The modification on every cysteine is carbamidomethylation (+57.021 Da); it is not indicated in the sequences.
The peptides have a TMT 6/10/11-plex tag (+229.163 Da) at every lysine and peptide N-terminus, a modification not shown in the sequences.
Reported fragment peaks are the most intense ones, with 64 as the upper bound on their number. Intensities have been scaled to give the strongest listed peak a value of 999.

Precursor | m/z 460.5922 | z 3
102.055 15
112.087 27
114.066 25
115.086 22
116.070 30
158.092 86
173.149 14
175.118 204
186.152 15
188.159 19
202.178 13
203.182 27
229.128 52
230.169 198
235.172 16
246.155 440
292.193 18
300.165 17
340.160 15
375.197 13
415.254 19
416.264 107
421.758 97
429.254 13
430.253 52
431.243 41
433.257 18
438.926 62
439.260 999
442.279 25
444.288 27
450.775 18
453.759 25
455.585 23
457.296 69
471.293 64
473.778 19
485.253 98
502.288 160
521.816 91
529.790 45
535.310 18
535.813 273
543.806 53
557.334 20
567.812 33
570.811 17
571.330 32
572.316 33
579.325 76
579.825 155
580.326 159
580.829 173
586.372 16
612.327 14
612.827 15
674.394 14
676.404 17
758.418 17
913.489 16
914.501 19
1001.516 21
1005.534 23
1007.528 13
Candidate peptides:
1. M(+15.99)GDKVEAR - firm, 99%
PTMs: oxidation on M1; Elemental formula: C52[13C]8H104N14[15N]2O18S; Monoisotopic mass: 1378.7644 Da; Mass error: -7.0 ppm; Intensity explained: 55%; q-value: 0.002
Fragment ions:
439.260: precursor-64^3+
246.155: y2
175.118: y1
230.169: cleaved tag
502.288: y7^2+
416.264: y5^2+
485.253: b3-64
158.092: y1-17
229.128: y2-17
567.812: b6^2+
112.087: Imm-R-17
453.759: b4^2+
473.778: y6^2+
586.372: internal KVE
102.055: Imm-E
375.197: y3

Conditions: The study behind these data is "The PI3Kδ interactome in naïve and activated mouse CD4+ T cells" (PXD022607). The specimen is from Mus musculus. Sample details: material: CD4+ T cell blasts; extract: streptavidin affinity purification; mixed: p110δ-AviTag vs control pull-down, unstimulated vs TCR-stimulated. Cleaved with trypsin. Instrument: Q Exactive Plus (fragmentation by HCD).